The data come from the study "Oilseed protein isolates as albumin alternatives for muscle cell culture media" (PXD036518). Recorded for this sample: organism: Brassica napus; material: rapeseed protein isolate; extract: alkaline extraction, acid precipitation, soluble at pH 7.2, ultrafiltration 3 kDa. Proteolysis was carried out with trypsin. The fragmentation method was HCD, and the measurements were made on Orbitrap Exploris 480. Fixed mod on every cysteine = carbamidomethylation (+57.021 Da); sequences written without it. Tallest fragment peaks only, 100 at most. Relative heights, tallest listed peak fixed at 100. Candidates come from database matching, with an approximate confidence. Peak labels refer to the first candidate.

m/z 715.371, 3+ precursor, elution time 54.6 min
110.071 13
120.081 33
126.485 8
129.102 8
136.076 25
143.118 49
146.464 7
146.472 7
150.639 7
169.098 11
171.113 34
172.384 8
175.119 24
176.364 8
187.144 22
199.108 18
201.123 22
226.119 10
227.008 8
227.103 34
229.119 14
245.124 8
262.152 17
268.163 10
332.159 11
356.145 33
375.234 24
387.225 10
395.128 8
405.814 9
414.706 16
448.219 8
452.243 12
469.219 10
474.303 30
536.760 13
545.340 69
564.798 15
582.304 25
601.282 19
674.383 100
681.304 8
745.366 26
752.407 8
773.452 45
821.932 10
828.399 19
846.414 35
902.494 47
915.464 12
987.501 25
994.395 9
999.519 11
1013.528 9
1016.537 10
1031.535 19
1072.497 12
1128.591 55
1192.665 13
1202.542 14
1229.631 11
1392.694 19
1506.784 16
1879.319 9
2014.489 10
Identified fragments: 175.119 y1+ +R, 262.152 y2+ +S, 375.234 y3+ +I, 474.303 y4+ +V, 545.340 y5+ +A, 674.383 y6+ +E, 773.452 y7+ +V, 387.225 y7++, 902.494 y8+ +E, 1031.535 y9+ +E, 1128.591 y10+ +P, 564.798 y10++, 1229.631 y11+ +T, 1392.694 y12+ +Y, 821.932 y14++ +HL, 987.501 y17++ +PAY, 171.113 b2+ +VA, 268.163 b3+ +P, 752.407 b7+, 915.464 b8+ +Y, 245.124 y2-NH3+, 1013.528 y9-H2O+, 143.118 a2+, 169.098 internal AP, 199.108 internal TP, 201.123 internal IS, 227.103 internal PE, 229.119 internal EV, 332.159 internal PAY, 356.145 internal PEE, 469.219 internal PAYH, 582.304 internal PAYHL, 745.366 internal PAYHLY, 110.071 immonium H, 136.076 immonium Y
Suggested sequence: VAPAYHLYTPEEVEAVISR, 99%
Formula: C98H150N24O30
Calculated monoisotopic mass: 2143.0950 Da
Precursor neutral mass: 2143.091 Da
Order taken from the database: V1-A2, A4-Y5, H6-L7